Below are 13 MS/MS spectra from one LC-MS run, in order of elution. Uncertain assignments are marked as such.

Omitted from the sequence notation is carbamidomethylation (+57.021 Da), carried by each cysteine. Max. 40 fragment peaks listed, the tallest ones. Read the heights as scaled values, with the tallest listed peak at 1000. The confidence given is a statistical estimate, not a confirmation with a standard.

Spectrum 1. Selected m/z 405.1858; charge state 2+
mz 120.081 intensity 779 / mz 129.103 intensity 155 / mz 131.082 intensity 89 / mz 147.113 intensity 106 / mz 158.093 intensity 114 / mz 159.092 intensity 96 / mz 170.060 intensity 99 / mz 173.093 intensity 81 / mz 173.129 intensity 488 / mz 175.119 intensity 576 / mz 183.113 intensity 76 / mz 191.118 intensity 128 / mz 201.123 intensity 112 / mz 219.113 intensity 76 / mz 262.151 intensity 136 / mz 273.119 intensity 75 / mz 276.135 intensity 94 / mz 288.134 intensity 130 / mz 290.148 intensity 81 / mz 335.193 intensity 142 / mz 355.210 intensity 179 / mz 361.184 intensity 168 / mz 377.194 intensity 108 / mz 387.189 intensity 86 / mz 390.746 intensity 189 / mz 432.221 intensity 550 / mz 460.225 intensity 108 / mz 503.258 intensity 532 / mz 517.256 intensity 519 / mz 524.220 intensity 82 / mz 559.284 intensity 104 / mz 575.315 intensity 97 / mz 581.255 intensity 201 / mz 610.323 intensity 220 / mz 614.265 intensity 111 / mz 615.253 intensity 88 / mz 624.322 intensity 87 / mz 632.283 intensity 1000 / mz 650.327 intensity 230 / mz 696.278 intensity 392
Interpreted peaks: 175.119 is y1, 377.194 is y3, 581.255 is y5, 696.278 is y6, 158.093 is y1-NH3, 517.256 is y5-CH4SO, 632.283 is y6-CH4SO, 201.123 is a2
Sequences that fit:
#1 LN(deam)GM(ox)AMR 95%
Calculated mass: 808.3571 Da

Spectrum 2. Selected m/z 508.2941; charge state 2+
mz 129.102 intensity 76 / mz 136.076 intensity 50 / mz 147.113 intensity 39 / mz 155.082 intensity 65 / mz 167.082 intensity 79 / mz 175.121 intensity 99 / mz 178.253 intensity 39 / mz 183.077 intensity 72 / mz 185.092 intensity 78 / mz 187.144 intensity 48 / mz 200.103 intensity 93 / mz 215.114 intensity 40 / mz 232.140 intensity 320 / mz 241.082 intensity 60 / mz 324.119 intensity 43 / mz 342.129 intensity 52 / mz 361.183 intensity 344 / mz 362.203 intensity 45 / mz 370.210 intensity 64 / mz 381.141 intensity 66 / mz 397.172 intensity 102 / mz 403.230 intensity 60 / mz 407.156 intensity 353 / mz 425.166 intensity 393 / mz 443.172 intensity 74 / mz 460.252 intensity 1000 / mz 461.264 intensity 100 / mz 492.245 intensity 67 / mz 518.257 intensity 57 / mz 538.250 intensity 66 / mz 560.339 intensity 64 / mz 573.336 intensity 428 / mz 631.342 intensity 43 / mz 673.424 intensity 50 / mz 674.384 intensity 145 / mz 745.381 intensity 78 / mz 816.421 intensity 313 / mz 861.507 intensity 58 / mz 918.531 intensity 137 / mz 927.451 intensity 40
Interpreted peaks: 147.113 is y1, 362.203 is y3, 560.339 is y5, 673.424 is y6, 861.507 is y8, 918.531 is y9, 155.082 is b2, 129.102 is y1-H2O
Sequences that fit:
#1 PGSTLVVNTK 90%
Calculated mass: 1014.5710 Da

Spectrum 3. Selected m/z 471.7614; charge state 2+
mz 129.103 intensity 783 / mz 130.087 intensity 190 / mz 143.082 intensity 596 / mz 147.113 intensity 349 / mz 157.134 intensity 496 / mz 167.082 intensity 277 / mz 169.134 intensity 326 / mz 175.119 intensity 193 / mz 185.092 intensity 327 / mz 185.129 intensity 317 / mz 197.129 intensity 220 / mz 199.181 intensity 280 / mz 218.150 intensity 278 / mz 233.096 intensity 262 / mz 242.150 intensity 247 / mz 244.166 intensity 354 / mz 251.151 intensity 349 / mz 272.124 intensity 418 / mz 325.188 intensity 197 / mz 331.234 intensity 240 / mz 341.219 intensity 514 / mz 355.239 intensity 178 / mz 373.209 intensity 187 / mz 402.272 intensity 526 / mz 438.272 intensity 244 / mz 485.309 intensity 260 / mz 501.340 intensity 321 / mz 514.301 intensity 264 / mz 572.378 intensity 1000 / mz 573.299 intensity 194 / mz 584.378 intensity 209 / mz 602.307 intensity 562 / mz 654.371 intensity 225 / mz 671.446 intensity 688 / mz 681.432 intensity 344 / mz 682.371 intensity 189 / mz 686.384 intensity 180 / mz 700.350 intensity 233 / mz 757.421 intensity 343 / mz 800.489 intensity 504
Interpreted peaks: 147.113 is y1, 244.166 is y2, 485.309 is y4, 584.378 is y5, 681.432 is y6, 341.219 is y6(2+), 129.103 is y1-H2O, 130.087 is y1-NH3, 233.096 is a2
Sequences that fit:
#1 EMPVLQPK at M+1 99%
Calculated mass: 940.5052 Da

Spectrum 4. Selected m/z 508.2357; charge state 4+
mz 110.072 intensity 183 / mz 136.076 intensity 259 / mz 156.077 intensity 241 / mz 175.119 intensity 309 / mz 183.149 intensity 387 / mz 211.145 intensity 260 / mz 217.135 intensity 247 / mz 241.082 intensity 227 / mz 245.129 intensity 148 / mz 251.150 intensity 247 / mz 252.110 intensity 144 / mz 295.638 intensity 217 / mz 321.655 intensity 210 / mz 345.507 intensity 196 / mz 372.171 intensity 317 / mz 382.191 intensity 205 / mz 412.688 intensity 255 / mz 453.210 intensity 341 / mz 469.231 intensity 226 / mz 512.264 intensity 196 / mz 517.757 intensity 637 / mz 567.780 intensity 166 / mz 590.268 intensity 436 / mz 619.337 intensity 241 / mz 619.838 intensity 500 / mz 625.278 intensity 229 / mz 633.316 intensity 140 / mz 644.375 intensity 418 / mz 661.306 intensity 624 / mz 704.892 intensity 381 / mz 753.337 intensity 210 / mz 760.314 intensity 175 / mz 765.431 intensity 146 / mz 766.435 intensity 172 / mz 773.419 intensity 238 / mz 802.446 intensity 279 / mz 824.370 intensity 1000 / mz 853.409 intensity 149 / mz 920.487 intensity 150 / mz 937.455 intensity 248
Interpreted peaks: 175.119 is y1, 453.210 is y3, 590.268 is y4, 295.638 is y4(2+), 661.306 is y5, 824.370 is y6, 412.688 is y6(2+), 937.455 is y7, 469.231 is y7(2+), 517.757 is y8(2+), 345.507 is y8(3+), 382.191 is b3, 625.278 is b5, 753.337 is b6, 217.135 is a2, 183.149 is int(PL-CO), 211.145 is int(PL), 251.150 is int(LH), 252.110 is int(HN), 110.072 is imm(H), 136.076 is imm(Y)
Sequences that fit:
#1 MLHNEQENPLYAHYDR 99%
Calculated mass: 2028.9112 Da
Specificity: one end was not made by the enzyme

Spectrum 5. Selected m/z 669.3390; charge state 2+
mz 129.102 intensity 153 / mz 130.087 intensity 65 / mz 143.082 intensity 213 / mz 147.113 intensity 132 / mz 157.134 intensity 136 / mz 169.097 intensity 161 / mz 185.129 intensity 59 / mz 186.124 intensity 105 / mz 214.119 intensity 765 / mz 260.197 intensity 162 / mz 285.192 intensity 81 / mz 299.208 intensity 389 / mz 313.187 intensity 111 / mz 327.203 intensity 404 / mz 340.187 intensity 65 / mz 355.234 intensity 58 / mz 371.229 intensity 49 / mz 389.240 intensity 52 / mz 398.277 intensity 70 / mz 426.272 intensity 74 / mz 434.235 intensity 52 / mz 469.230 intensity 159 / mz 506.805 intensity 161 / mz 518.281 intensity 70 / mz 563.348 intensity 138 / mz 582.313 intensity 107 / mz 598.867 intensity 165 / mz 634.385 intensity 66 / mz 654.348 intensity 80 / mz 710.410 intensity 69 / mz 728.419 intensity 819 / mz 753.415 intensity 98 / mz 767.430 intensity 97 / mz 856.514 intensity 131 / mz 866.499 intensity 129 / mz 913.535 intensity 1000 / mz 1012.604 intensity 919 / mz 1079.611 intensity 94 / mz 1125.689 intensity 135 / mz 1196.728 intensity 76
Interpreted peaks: 434.235 is y4
Sequences that fit:
#1 VDAAAVYVN(deam)ASTR 40%

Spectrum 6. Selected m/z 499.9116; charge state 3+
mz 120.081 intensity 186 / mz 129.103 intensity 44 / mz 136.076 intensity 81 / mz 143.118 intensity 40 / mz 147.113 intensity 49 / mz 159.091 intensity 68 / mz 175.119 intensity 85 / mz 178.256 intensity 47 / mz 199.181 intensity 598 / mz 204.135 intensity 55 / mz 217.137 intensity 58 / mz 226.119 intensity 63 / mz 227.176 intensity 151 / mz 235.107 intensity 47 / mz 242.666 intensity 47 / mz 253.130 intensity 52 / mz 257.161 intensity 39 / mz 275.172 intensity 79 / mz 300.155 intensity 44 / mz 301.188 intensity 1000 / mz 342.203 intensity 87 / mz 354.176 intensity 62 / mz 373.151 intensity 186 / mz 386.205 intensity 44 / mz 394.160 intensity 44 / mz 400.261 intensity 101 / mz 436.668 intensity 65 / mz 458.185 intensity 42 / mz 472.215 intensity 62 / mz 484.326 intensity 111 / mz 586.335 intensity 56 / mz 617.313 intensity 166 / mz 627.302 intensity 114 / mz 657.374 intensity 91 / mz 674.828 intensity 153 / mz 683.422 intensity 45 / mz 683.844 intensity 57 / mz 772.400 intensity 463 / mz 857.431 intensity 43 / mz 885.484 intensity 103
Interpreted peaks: 175.119 is y1, 484.326 is y4, 242.666 is y4(2+), 683.422 is y7, 627.302 is y12(2+), 683.844 is y13(2+), 257.161 is y2-NH3, 217.137 is a2, 120.081 is imm(F)
Sequences that fit:
#1 MIGFQAEGAAPIVR, carrying a calcium ion in place of two protons (+37.947 Da) at an undetermined site 40%

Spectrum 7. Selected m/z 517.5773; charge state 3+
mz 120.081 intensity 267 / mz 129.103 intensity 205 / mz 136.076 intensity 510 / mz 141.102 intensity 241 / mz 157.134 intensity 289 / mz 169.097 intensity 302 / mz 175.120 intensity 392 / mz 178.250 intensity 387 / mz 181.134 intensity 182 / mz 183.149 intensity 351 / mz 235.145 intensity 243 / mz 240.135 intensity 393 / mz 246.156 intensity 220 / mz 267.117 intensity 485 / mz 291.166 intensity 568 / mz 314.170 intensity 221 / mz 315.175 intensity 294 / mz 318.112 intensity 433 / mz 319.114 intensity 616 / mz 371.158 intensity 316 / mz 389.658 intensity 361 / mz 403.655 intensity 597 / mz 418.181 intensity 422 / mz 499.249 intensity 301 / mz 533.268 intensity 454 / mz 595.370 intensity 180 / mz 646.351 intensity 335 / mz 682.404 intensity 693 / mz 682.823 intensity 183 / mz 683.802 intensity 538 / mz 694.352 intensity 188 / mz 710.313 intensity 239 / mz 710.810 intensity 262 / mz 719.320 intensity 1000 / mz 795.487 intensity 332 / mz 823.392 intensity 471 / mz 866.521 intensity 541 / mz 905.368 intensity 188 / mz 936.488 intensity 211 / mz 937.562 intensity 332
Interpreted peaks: 175.120 is y1, 246.156 is y2, 533.268 is y5, 646.351 is y6, 683.802 is y11(2+), 719.320 is y12(2+), 905.368 is b7, 710.313 is y12-H2O(2+), 710.810 is y12-NH3(2+), 157.134 is a2, 136.076 is imm(Y)
Sequences that fit:
#1 IAYYQEVLASEAR plus a calcium ion in place of two protons (+37.947 Da), site not determined 90%

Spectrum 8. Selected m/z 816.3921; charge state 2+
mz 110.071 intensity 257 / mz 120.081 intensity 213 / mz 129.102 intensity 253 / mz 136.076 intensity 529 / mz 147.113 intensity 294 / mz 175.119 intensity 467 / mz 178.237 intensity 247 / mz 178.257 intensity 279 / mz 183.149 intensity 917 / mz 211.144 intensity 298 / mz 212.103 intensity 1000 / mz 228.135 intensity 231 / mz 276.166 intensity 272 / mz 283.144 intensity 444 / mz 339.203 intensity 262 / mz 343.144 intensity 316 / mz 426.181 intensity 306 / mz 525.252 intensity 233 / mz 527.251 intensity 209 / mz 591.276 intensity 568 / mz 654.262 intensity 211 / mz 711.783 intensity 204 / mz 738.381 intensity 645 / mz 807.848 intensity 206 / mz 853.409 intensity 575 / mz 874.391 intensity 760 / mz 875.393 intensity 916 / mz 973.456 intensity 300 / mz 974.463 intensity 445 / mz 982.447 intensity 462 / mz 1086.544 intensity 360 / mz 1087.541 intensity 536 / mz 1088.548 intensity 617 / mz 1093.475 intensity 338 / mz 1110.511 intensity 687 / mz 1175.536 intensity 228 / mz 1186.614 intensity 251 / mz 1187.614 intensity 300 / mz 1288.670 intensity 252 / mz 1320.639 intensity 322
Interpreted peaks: 147.113 is y1, 129.102 is y1-H2O, 110.071 is imm(H)
Sequences that fit:
#1 AATALHWMVNEMEK at M+1 30%

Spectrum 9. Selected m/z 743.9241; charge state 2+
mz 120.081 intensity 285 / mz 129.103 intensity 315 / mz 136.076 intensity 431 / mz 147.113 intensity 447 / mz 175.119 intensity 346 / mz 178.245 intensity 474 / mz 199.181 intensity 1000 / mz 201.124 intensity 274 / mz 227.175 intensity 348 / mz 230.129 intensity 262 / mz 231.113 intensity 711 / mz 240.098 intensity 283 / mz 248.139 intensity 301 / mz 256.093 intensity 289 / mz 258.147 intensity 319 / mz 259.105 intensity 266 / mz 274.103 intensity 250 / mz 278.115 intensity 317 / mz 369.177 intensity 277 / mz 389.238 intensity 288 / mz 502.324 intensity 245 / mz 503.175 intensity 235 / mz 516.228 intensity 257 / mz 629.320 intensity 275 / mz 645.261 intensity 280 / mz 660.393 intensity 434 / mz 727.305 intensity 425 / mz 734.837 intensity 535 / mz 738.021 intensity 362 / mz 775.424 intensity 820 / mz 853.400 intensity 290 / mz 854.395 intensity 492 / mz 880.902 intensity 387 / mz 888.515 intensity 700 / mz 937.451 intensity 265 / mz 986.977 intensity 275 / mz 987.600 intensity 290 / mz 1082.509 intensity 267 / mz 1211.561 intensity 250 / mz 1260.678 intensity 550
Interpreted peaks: 147.113 is y1, 502.324 is y4, 660.393 is y6, 775.424 is y7, 1260.678 is y12, 227.175 is b2, 129.103 is y1-H2O, 199.181 is a2, 256.093 is int(DGT-H2O), 258.147 is int(GTV), 274.103 is int(DGT)
Sequences that fit:
#1 LLDGTVIN(deam)SAELLK 90%
Calculated mass: 1485.8290 Da

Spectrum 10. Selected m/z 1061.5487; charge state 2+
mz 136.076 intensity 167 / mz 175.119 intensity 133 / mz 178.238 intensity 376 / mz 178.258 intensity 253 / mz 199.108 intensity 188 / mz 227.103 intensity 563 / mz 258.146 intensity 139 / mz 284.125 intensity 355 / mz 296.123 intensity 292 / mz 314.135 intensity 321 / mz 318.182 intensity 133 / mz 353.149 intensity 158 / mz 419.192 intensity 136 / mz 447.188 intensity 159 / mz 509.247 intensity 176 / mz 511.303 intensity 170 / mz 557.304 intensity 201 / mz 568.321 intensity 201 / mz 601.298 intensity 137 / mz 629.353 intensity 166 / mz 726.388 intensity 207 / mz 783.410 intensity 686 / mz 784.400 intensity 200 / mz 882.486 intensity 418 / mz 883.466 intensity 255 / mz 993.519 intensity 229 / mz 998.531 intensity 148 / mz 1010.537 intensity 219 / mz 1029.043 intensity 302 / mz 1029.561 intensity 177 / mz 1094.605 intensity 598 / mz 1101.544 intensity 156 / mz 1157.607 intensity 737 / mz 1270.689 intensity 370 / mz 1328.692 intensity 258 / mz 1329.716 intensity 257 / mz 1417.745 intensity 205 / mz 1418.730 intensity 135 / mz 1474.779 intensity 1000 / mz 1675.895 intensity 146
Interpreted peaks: 511.303 is y4, 568.321 is y5, 726.388 is y7, 783.410 is y8, 882.486 is y9, 1010.537 is y10, 1157.607 is y11, 1270.689 is y12, 1474.779 is y14, 447.188 is b4, 258.146 is y2-NH3, 993.519 is y10-NH3, 419.192 is a4, 199.108 is int(PE-CO), 227.103 is int(PE), 284.125 is int(GPE), 296.123 is int(PES-H2O), 314.135 is int(PES), 318.182 is int(IGF), 136.076 is imm(Y)
Sequences that fit:
#1 YGPESIGFIFQVGGTGHVQK at M+1 99%
Calculated mass: 2120.0691 Da

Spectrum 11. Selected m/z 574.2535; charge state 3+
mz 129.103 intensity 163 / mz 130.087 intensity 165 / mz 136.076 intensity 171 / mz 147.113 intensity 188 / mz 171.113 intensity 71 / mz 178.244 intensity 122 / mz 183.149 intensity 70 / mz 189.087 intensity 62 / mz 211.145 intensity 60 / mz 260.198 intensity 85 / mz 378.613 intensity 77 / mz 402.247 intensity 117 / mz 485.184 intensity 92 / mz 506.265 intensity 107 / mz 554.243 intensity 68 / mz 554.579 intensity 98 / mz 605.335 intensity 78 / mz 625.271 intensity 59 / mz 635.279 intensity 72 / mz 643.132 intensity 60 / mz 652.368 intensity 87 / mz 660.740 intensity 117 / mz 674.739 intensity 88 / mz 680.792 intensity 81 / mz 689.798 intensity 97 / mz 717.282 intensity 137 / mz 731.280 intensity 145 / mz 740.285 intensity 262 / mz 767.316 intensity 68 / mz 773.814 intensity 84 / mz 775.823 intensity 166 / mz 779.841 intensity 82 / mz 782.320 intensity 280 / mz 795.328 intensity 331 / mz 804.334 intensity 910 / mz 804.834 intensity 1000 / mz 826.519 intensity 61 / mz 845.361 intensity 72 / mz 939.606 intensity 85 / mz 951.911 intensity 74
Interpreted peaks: 147.113 is y1, 260.198 is y2, 652.368 is y5, 625.271 is y10(2+), 689.798 is y11(2+), 775.823 is y13(2+), 804.334 is y14(2+), 171.113 is b2, 129.103 is y1-H2O, 130.087 is y1-NH3, 680.792 is y11-H2O(2+), 767.316 is y13-NH3(2+), 795.328 is y14-H2O(2+), 506.265 is int(ITQY), 136.076 is imm(Y), 804.834 is y14(2+)+i
Sequences that fit:
#1 IGGDEMDEAITQYIK, carrying a calcium ion in place of two protons (+37.947 Da) at an undetermined site 90%

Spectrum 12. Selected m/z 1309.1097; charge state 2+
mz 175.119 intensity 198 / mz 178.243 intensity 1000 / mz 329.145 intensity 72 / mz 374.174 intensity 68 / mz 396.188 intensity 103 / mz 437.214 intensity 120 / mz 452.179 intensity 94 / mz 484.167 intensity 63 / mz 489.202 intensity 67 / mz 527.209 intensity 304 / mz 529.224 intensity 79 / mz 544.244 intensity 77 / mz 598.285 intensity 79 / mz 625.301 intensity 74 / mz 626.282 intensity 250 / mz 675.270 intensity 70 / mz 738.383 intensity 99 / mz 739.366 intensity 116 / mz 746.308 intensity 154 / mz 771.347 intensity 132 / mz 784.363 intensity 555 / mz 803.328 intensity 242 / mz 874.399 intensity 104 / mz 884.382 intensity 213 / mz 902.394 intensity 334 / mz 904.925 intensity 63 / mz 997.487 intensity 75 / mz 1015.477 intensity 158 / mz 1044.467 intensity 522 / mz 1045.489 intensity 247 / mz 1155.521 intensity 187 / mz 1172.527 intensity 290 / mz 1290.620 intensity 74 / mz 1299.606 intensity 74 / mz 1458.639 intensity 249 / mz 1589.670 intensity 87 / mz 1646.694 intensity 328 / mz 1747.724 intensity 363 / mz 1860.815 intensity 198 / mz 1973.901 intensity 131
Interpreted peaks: 175.119 is y1, 437.214 is y3, 784.363 is y6, 1044.467 is y8, 1172.527 is y9, 1458.639 is y12, 1589.670 is y13, 1646.694 is y14, 1747.724 is y15, 1860.815 is y16, 1973.901 is y17, 329.145 is b3, 544.244 is b6, 1155.521 is y9-NH3, 527.209 is b6-NH3, 625.301 is b7-H2O, 626.282 is b7-NH3, 738.383 is b8-H2O, 739.366 is b8-NH3, 1299.606 is precursor-H2O(2+)
Sequences that fit:
#1 QAETGGVLLTGMGNDQPYPSYFDR at M+1 99%
Calculated mass: 2615.1962 Da

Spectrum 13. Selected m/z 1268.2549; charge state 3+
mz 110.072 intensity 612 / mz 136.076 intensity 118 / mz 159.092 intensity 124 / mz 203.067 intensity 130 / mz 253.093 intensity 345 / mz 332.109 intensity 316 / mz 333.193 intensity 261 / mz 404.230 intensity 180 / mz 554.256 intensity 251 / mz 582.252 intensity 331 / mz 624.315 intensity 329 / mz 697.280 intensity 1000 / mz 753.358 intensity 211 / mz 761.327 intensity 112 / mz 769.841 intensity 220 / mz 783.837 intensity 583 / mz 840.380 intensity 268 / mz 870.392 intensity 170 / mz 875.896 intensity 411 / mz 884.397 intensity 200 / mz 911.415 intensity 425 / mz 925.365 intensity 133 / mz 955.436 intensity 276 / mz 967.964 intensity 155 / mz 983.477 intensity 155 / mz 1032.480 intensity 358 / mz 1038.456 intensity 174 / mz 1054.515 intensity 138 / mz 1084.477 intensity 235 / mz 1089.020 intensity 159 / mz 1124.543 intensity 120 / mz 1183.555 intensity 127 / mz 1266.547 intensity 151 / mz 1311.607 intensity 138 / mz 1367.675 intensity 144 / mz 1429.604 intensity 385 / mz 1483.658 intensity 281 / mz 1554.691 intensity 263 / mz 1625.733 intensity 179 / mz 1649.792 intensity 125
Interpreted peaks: 333.193 is y2, 404.230 is y3, 624.315 is y5, 753.358 is y6, 884.397 is y7, 955.436 is y8, 1084.477 is y9, 1183.555 is y10, 1311.607 is y11, 1483.658 is y13, 1554.691 is y14, 1625.733 is y15, 203.067 is b2, 332.109 is b3, 582.252 is b5, 697.280 is b6, 925.365 is b8, 1038.456 is b9, 1266.547 is b11, 1429.604 is b12, 783.837 is b13(2+), 840.380 is b14(2+), 875.896 is b15(2+), 911.415 is b16(2+), 967.964 is b17(2+), 1032.480 is b18(2+), 1089.020 is b19(2+), 1124.543 is b20(2+), 554.256 is a5, 253.093 is int(HD), 110.072 is imm(H), 136.076 is imm(Y), 159.092 is imm(W)
Sequences that fit:
#1 SDELHDPMINNYHIAALELAAGDQVEAMEGYAWK at M+1 99%
Calculated mass: 3800.7451 Da

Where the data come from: The sample was obtained from Moorella thermoacetica ATCC 39073. Proteins were subjected to digestion with trypsin. For these measurements the instrument was Orbitrap Fusion Lumos and fragmentation was done by HCD.